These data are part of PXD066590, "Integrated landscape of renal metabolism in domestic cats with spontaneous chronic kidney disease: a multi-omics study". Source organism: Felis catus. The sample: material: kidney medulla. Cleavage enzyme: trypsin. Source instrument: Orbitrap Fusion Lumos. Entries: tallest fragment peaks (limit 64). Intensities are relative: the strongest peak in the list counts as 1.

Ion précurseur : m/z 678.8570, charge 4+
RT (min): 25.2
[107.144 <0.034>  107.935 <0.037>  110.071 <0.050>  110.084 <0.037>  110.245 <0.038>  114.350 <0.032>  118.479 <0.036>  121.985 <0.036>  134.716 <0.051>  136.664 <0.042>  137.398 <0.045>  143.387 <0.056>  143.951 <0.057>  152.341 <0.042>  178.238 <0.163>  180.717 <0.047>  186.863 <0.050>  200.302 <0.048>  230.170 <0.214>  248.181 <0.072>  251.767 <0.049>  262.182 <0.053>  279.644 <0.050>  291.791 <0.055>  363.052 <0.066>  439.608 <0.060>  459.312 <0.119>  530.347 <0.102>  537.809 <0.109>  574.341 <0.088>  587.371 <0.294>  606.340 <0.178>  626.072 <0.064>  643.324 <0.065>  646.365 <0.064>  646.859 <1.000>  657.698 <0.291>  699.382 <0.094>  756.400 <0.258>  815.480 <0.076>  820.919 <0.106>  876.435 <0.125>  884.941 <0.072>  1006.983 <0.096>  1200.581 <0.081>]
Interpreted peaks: 110.071 imm. H; 230.170 tag ion; 459.312 b2; 530.347 b3; 537.809 y7++; 587.371 b4; 606.340 y8++; 699.382 y9++; 756.400 y10++; 815.480 b6; 820.919 y11++; 876.435 y12-NH3++; 884.941 y12++; 1006.983 y14++
Peptide: K(tmt)TAGIDEQENWHEGK(tmt)ENIR
Chance of being right: 99%
Formula: C111[13C]8H188N32[15N]2O38
Calculated mass: 2711.4033 Da
Precursor mass error: -1.6 ppm
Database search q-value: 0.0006
Protein match: Cytosol aminopeptidase (LAP3, A0ABI7ZES9)
Position in protein: 104-122
Protein's organism: Felis catus